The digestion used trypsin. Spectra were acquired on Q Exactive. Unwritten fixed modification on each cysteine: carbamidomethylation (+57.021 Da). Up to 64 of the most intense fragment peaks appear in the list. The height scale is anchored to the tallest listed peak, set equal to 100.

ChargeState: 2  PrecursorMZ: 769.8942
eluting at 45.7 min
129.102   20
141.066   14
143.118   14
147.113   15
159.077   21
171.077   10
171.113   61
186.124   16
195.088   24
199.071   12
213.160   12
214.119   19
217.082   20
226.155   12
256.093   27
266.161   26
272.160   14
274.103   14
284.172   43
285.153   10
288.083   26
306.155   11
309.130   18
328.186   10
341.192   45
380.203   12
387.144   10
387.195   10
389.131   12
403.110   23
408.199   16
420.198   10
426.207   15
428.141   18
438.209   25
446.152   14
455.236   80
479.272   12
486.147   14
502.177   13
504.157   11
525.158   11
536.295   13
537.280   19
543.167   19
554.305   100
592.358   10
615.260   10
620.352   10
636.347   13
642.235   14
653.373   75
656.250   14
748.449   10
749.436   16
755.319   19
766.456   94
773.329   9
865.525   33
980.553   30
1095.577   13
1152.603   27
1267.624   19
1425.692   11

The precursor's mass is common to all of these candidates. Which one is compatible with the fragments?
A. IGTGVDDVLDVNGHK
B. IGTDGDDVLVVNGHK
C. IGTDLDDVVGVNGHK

Best fit: B
A count of matched b and y ions gives 9 for A, 16 for B and 10 for C.

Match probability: 0.99
Matched peaks: y1-H2O (129.102), int GT-H2O (141.066), a2 (143.118), y1 (147.113), int GT (159.077), b2 (171.113), int VN-CO (186.124), int GH (195.088), int TD-H2O (199.071), int VL (213.160), int VN (214.119), int TD (217.082), int GTD-H2O (256.093), y2-H2O (266.161), b3 (272.160), int GTD (274.103), y2 (284.172), int DGD (288.083), int NGH (309.130), int DVL (328.186), y3 (341.192), int TDGD (389.131), int DGDD (403.110), int VNGH (408.199), y4-NH3 (438.209), y4 (455.236), y5-NH3 (537.280), y5 (554.305), y6-NH3 (636.347), y6 (653.373), b7-H2O (656.250), y7-NH3 (749.436), b8-H2O (755.319), y7 (766.456), b8 (773.329), y8 (865.525), y9 (980.553), y10 (1095.577), y11 (1152.603), y12 (1267.624), y14 (1425.692)